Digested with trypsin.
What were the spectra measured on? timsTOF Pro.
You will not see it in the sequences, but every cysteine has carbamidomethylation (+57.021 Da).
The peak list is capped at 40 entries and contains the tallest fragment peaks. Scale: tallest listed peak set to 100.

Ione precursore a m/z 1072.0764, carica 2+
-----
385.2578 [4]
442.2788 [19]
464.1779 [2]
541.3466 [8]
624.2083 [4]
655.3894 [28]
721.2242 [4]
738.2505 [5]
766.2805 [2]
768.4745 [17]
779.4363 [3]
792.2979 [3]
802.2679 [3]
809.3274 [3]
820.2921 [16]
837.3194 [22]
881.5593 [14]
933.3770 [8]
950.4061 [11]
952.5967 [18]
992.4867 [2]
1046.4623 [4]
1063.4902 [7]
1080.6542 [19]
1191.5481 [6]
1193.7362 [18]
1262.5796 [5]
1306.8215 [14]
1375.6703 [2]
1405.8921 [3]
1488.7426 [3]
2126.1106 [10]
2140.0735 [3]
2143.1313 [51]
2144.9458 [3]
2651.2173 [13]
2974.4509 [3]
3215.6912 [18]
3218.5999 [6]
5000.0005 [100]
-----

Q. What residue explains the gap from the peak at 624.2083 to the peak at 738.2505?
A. gap=114.0422; residue=asparagine (N); residue mass=114.0429

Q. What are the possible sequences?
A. ANDYCNVILQALINVGPLR (99%)

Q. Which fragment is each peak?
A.
2143.1313 → parent
655.3894 → y6
837.3194 → b7
1080.6542 → y10
442.2788 → y4
1193.7362 → y11
952.5967 → y9
768.4745 → y7
820.2921 → b7-NH3
881.5593 → y8
1306.8215 → y12
950.4061 → b8
933.3770 → b8-NH3
541.3466 → y5
1063.4902 → b9
1191.5481 → b10
1262.5796 → b11
738.2505 → b6
385.2578 → y3
1046.4623 → b9-NH3
624.2083 → b5
721.2242 → b6-NH3
1488.7426 → b13
809.3274 → a7
1405.8921 → y13
464.1779 → b4
1375.6703 → b12

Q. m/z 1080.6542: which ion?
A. The peak at m/z 1080.6542 is the ion y10, which here means the last 10 residues (QALINVGPLR), charge 1+.

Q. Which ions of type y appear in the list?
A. y3, y4, y5, y6, y7, y8, y9, y10, y11, y12 and y13.